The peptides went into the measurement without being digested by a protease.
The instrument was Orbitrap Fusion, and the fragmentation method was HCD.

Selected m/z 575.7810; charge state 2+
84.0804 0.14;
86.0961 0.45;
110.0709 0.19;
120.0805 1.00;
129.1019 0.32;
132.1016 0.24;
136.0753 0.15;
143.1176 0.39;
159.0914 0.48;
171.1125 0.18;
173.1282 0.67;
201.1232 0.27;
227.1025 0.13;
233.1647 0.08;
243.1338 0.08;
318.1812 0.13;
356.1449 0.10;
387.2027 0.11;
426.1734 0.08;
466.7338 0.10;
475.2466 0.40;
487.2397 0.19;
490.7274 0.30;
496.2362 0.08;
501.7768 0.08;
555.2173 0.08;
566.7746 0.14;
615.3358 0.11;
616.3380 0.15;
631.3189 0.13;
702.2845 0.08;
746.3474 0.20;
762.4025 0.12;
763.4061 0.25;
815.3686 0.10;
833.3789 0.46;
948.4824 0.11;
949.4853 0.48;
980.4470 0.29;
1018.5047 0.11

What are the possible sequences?
GLFSDGGHTFL
Estimated confidence: 99%
Not ruled out: -

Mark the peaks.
[(86.10, "Imm-L/I"), (110.07, "Imm-H"), (120.08, "Imm-F"), (132.10, "y(1)"), (143.12, "a(2)"), (171.11, "b(2)"), (318.18, "b(3)"), (387.20, "b(4)-H2O"), (490.73, "y(9)++"), (566.77, "p-H2O++"), (631.32, "y(6)"), (746.35, "y(7)"), (815.37, "y(8)-H2O"), (833.38, "y(8)"), (980.45, "y(9)")]
Probably mixed in: SLWFKPEEL, 2+, precursor 574.80. Ions: b(2) 201.12, y(4) 487.24, y(5) 615.34, y(6) 762.40, y(7) 948.48